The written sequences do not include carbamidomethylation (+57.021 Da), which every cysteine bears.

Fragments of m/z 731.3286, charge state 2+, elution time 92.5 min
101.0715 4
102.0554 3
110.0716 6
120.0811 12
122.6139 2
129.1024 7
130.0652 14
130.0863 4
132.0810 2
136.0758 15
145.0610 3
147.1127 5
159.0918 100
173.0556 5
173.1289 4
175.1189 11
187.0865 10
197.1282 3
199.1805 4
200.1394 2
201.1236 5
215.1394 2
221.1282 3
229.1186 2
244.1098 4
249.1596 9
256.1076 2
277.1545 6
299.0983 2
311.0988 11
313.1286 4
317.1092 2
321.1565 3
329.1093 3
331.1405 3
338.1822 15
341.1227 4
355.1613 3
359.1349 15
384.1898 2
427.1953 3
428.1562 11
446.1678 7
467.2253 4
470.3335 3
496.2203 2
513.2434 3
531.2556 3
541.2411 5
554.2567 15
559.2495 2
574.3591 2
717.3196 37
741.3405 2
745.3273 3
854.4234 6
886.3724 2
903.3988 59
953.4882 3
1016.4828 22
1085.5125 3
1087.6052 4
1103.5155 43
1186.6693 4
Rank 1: DGWSLWYSEYR
Assignment confidence: 99%
PTMs: none | Elemental formula: C69H88N16O20 | Monoisotopic mass: 1460.6361 Da | Mass error: +4.5 ppm | Explained intensity: 72% | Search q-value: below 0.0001 | Protein's organism: Homo sapiens | Observed mass: 1460.643 Da | Residues whose order the peaks leave open: D1-G2
Peak annotations: 102.0554 = immonium E; 136.0758 = immonium Y; 145.0610 = a(2); 159.0918 = immonium W; 173.0556 = b(2); 173.1289 = internal SL-CO; 175.1189 = y(1); 201.1236 = internal SL; 244.1098 = internal GW; 321.1565 = y(2)-NH3; 331.1405 = a(3); 338.1822 = y(2); 341.1227 = b(3)-H2O; 359.1349 = b(3); 428.1562 = b(4)-H2O; 446.1678 = b(4); 467.2253 = y(3); 531.2556 = a(5); 541.2411 = b(5)-H2O; 554.2567 = y(4); 559.2495 = b(5); 717.3196 = y(5); 745.3273 = b(6); 886.3724 = y(6)-NH3; 903.3988 = y(6); 1016.4828 = y(7); 1085.5125 = y(8)-H2O; 1103.5155 = y(8)

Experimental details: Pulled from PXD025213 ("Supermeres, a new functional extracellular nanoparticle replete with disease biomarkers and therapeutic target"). The sample was sourced from Homo sapiens. The proteins were cleaved with trypsin. Spectra from Q Exactive Plus, fragmentation method HCD.